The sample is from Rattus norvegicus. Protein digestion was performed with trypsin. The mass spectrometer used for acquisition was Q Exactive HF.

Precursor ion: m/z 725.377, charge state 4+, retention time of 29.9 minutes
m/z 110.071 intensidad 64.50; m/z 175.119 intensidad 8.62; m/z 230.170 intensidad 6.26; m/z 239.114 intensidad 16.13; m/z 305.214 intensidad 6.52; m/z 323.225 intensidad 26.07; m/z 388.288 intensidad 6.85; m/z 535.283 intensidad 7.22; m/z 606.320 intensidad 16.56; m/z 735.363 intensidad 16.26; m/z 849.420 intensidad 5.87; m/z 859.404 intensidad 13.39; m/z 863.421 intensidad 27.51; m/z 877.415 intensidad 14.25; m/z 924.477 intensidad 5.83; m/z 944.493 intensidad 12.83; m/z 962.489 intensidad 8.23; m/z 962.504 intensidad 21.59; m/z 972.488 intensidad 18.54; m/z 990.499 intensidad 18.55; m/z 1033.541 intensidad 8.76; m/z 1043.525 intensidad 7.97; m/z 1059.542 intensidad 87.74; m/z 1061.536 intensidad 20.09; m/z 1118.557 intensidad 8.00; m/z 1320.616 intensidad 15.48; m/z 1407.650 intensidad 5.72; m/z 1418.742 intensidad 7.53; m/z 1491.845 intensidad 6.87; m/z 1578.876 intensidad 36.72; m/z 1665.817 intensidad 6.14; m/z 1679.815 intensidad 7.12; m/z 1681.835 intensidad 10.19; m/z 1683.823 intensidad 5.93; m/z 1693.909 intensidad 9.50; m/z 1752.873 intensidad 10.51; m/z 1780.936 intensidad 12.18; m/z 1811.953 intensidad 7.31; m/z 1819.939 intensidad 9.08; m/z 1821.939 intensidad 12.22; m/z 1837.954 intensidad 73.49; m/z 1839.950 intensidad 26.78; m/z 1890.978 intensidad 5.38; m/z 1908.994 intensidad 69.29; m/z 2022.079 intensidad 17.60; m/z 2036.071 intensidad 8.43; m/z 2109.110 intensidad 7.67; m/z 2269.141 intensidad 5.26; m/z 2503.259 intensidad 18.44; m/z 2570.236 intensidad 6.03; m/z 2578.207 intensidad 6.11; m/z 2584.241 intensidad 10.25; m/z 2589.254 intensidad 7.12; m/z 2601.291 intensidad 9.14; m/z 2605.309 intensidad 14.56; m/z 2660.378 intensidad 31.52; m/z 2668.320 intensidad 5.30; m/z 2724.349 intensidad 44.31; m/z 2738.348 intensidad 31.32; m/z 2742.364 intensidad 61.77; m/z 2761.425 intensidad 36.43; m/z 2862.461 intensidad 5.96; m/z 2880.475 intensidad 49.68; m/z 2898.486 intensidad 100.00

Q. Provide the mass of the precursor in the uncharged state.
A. 2897.479 Da. Working: subtract the proton mass 1.00728 from the m/z, then multiply by 4.

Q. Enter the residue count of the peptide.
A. Number of residues: 22.

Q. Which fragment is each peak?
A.
2898.486  precursor
1059.542  y10
1837.954  y15
1908.994  y16
110.071  imm(H)
1578.876  y12
863.421  y8
1839.950  b12
962.504  a6
1061.536  b7
990.499  b6
972.488  b6-H2O
2022.079  y17
606.320  y6
735.363  y7
1320.616  b10
877.415  b5
859.404  b5-H2O
1821.939  b12-H2O
1780.936  y14
1693.909  y13
1819.939  y15-H2O
1033.541  a7
175.119  y1
2036.071  b14
962.489  y9
1118.557  b8
1043.525  b7-H2O
2109.110  y18
1811.953  a12
535.283  y5
1491.845  y11
305.214  whole tag
849.420  a5
1407.650  b11
1890.978  y16-H2O
2269.141  y19

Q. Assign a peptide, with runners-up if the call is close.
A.
1. [+304.2071]-HTSC[+57.0215]SLAGSDSK[+304.2071]PVQEASSVSR - 99%

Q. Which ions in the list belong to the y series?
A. y1, y5, y6, y7, y8, y9, y10, y11, y12, y13, y14, y15, y16, y17, y18 and y19.

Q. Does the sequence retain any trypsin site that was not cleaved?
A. None present.

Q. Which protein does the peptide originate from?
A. Stromal interaction molecule 2 (Stim2, A0A8I6A6S4), residues 766 to 787.

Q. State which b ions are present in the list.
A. b5, b6, b7, b8, b10, b11, b12 and b14.